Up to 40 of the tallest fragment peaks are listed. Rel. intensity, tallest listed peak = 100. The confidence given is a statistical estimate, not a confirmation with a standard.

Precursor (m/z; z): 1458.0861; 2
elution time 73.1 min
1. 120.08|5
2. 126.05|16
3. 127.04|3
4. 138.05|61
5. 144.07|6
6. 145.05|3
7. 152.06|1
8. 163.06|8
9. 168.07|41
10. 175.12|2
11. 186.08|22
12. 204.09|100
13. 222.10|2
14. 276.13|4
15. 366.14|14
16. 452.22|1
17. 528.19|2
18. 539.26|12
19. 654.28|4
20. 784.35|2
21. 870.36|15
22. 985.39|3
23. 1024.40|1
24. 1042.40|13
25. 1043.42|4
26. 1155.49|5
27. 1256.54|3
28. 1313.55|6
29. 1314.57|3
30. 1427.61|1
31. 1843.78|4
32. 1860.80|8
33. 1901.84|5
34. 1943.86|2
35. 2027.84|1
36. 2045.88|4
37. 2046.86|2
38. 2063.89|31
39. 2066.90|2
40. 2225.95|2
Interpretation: GAFASN(HexNAc2Hex4)GTLGDSEDSNYR
Confidence: 0.90
Modifications: an N-glycan of composition HexNAc2Hex4 on N6
Calculated mass: 2914.1622 Da
Backbone bonds with an ion: 12 of 17
Precursor neutral mass: 2914.158 Da
Order not shown by the fragments: G1-F3, A4-S5, S12-E13, N16-Y17
Peak assignments: 120.08: immonium F, 138.05: HexNAc fragment, 144.07: HexNAc fragment, 168.07: HexNAc-2H2O, 175.12: y1, 186.08: HexNAc-H2O, 204.09: HexNAc, 276.13: b3, 366.14: HexHexNAc, 452.22: y3, 528.19: Hex2HexNAc, 539.26: y4, 654.28: y5, 870.36: y7, 985.39: y8, 1024.40: y9-18, 1042.40: y9, 1155.49: y10, 1256.54: y11, 1313.55: y12, 1427.61: y13, 1860.80: Y0, 2063.89: Y1

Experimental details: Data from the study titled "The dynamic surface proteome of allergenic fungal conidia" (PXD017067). Proteins were proteolysed with trypsin. Which instrument? Q Exactive.